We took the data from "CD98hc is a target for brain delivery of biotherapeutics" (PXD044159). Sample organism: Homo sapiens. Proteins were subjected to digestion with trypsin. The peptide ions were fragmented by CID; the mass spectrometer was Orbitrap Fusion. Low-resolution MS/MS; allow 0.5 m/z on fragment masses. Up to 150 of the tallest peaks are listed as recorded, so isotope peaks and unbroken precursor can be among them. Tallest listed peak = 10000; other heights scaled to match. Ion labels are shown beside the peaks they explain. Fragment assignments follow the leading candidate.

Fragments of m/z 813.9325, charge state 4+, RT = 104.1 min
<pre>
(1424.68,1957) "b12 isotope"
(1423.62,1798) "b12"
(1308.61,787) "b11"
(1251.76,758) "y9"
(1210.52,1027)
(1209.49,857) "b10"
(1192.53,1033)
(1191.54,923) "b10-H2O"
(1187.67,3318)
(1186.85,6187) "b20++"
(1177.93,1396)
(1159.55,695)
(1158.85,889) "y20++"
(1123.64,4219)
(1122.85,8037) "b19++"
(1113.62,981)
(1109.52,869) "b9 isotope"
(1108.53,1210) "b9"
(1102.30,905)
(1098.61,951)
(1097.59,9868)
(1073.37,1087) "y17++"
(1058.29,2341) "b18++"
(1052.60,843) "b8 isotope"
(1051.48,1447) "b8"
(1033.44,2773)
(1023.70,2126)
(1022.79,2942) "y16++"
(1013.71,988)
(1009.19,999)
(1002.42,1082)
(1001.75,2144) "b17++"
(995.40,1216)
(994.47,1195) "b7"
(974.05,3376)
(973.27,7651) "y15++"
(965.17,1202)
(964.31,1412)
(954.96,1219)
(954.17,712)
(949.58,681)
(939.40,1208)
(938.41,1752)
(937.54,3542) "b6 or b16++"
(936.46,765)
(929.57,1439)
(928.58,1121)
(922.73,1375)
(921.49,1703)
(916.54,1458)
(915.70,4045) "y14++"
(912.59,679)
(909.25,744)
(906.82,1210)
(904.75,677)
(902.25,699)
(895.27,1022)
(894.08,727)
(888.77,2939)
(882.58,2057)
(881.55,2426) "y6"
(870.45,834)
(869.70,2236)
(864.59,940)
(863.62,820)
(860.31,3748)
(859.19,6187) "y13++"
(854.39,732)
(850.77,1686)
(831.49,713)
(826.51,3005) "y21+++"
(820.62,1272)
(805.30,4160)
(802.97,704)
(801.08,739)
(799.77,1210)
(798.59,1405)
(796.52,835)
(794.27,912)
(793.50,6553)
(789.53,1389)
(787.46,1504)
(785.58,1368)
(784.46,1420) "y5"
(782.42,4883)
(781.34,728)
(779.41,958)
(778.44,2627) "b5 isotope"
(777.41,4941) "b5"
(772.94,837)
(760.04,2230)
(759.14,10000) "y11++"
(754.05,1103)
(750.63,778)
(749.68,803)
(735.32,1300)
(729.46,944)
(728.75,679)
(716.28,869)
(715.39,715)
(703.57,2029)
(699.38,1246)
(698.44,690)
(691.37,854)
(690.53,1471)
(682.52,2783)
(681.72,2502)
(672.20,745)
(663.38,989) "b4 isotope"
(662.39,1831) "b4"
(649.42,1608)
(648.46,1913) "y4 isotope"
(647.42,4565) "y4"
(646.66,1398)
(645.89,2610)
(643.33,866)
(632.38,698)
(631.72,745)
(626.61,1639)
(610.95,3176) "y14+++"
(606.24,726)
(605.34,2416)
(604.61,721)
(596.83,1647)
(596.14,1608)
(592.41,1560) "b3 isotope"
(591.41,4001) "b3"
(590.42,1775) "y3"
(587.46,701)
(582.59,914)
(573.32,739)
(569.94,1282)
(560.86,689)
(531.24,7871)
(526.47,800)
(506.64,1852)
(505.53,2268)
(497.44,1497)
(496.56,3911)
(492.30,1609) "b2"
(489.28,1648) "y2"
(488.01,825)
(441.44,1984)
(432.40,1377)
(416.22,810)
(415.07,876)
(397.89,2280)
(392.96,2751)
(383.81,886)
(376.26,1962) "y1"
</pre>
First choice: [TMT6plex]-YVVADC[Carbamidomethyl]GGGTVDLTVHQLEQPHGTLK[TMT6plex]
Confidence: firm, 99%
Modified residues: a TMT 6/10/11-plex tag on the N-terminus, carbamidomethylation on C6 and a TMT 6/10/11-plex tag on K26
Theoretical neutral mass: 3251.7014 Da
Explained intensity: 38%
Bonds covered: 22 of 25
Protein match: Heat shock 70 kDa protein 12B (HSPA12B, Q96MM6)
Measured neutral mass: 3251.701 Da